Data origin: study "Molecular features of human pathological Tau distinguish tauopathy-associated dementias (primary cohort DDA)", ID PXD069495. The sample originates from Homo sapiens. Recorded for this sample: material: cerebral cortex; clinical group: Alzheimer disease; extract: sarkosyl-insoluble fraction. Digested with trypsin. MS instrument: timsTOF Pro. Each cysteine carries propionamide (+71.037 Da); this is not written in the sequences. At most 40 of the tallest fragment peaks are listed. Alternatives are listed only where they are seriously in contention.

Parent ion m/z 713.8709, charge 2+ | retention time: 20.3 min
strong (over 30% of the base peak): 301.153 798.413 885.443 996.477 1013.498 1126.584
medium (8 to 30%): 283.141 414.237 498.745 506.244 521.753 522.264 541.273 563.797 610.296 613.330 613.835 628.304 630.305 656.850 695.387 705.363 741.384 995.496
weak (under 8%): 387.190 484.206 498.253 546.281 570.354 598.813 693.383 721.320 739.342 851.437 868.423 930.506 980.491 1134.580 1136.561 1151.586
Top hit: NSVLQSGLSHQEK (99%)
Modifications: none; Chemical formula: C59H99N19O22; Calculated monoisotopic mass: 1425.7212 Da; Bond coverage: 10 of 12; Protein: AMP deaminase 3 (AMPD3, Q01432); Position in protein: 699-711; Species: Homo sapiens; Stretches of unproven order: H10-Q11, E12-K13
Ions assigned: 283.14 [b3-H2O], 301.15 [b3], 387.19 [y3-NH3], 414.24 [b4], 498.25 [y9-H2O++], 498.75 [y9-NH3++], 541.27 [y4], 563.80 [y10++], 610.30 [y5-H2O], 613.33 [y11++], 613.84 [y11++ isotope], 628.30 [y5], 656.85 [y12++], 705.36 [parent-NH3++], 741.38 [y6], 798.41 [y7], 868.42 [y8-NH3], 885.44 [y8], 995.50 [y9-H2O], 996.48 [y9-NH3], 1013.50 [y9], 1126.58 [y10], 1151.59 [b11]